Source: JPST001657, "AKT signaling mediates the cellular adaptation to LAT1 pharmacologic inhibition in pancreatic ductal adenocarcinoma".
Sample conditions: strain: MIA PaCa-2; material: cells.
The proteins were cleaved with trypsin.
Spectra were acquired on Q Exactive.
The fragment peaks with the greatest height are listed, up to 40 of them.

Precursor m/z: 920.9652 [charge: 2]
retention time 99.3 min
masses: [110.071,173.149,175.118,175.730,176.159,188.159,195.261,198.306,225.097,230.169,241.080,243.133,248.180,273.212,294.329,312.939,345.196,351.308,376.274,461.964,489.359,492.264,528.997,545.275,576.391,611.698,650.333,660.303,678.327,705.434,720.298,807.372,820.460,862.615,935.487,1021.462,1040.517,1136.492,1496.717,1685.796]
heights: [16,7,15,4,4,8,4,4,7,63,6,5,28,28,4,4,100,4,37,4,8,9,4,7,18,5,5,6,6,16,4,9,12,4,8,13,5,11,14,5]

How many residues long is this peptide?
Peptide length = 12 residues.

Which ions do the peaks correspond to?
376.274,y_1
489.359,y_2
576.391,y_3
705.434,y_4
820.460,y_5
935.487,y_6
1496.717,y_11
345.196,b_1
492.264,b_2
678.327,b_4
807.372,b_5
1021.462,b_7
1136.492,b_8
650.333,a_4
230.169,intact tag

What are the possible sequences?
(tmt)-N(deam)FGEEVDDESLK(tmt) (99%)

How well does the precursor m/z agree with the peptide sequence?
Against the calculated m/z of 920.9645, the error is +0.8 ppm.

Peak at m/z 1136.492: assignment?
That's b_8 at m/z 1136.492, in other words the first 8 residues (NFGEEVDD), charge 1+.

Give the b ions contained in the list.
b1, b2, b4, b5, b7 and b8.